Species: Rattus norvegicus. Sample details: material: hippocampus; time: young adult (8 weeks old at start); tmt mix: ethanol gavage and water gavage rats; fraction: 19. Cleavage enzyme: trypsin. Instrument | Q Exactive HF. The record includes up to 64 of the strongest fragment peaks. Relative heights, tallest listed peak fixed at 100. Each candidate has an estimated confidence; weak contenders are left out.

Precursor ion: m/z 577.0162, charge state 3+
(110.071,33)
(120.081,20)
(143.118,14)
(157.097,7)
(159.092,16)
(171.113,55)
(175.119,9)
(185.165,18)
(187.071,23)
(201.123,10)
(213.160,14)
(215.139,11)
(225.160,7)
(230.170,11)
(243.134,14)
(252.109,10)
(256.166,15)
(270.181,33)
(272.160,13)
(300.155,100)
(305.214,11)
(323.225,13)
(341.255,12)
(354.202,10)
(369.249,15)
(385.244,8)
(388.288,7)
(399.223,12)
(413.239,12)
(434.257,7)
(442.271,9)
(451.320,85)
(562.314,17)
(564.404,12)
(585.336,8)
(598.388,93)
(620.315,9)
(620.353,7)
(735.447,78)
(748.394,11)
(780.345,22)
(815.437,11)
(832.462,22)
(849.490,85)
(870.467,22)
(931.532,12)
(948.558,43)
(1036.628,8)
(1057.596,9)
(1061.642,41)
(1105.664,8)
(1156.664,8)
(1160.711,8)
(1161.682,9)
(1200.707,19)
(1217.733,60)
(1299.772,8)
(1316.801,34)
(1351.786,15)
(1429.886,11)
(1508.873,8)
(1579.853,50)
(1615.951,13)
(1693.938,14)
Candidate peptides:
  IGELVGVLVNHFK(+304.21) (confident, 99%)
Modified residues: a TMTpro tag on K13; Formula: C75[13C]7H134N18[15N]2O20; Mass error: +0.5 ppm; Share of listed intensity explained: 75%; Bond coverage: 12 of 12; Protein match: Unconventional myosin-Id (Myo1d, Q63357); Organism: Rattus norvegicus; Stretches of unproven order: none
Peak annotations:
  110.071 imm H
  120.081 imm F
  143.118 a2
  157.097 int(VG)
  171.113 b2
  185.165 int(LV-CO)
  187.071 int(GE)
  213.160 int(LV)
  215.139 int(EL-CO)
  243.134 int(EL)
  252.109 int(NH)
  256.166 int(VGV)
  270.181 int(LVG)
  272.160 a3
  300.155 b3
  305.214 whole tag
  369.249 int(LVGV)
  385.244 a4
  399.223 int(GELV)
  413.239 b4
  451.320 y1
  598.388 y2
  735.447 y3
  832.462 y4-NH3
  849.490 y4
  931.532 y5-NH3
  948.558 y5
  1061.642 y6
  1160.711 y7
  1200.707 y8-NH3
  1217.733 y8
  1299.772 y9-NH3
  1316.801 y9
  1429.886 y10
  1615.951 y12